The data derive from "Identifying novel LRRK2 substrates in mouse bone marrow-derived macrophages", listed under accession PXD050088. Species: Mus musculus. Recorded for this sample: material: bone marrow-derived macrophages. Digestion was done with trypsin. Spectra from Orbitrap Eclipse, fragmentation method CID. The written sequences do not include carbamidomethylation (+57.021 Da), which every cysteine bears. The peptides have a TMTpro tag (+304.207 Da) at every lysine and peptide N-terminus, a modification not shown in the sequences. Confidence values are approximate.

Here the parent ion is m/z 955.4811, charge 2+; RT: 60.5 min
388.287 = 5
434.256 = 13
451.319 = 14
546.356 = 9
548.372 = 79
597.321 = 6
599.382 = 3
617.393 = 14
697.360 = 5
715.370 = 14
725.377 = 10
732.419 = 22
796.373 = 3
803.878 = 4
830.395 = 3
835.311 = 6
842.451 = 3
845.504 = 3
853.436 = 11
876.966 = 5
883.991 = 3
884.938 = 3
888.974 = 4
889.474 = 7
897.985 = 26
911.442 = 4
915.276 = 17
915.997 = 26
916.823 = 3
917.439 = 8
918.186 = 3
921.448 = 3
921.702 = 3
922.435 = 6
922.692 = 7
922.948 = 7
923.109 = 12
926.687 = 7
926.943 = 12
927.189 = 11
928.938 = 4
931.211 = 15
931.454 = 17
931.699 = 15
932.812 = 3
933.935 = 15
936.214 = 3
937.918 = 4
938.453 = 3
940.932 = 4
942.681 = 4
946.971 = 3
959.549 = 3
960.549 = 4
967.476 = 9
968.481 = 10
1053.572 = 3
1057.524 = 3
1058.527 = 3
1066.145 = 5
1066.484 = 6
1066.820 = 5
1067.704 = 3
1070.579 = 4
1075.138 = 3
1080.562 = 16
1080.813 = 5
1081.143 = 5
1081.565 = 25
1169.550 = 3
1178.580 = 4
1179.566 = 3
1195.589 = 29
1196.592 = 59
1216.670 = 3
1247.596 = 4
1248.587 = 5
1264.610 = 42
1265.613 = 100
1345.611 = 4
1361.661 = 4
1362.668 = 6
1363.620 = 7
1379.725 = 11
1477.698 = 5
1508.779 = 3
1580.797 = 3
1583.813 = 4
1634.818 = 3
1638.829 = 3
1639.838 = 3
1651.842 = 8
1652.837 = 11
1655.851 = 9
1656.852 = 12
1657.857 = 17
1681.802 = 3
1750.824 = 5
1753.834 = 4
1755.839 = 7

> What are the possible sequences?
EYQQNIDS[+79.9663]PK (0.99)

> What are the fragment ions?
[(451.32, "y1+ +K"), (548.37, "y2+ +P"), (715.37, "y3+ +S[+79.9663]"), (830.40, "y4+ +D"), (1057.52, "y6+ +NI"), (434.26, "b1+ +E"), (597.32, "b2+ +Y"), (725.38, "b3+ +Q"), (853.44, "b4+ +Q"), (967.48, "b5+ +N"), (1080.56, "b6+ +I"), (1195.59, "b7+ +D"), (617.39, "y3-H3PO4+"), (697.36, "y3-H2O+"), (732.42, "y4-H3PO4+"), (845.50, "y5-H3PO4+"), (959.55, "y6-H3PO4+"), (1264.61, "b8-H3PO4+"), (1361.66, "b9-H3PO4+"), (946.97, "prec-NH3++"), (960.55, "y6-H3PO4+ isotope"), (968.48, "b5+ isotope"), (1058.53, "y6+ isotope")]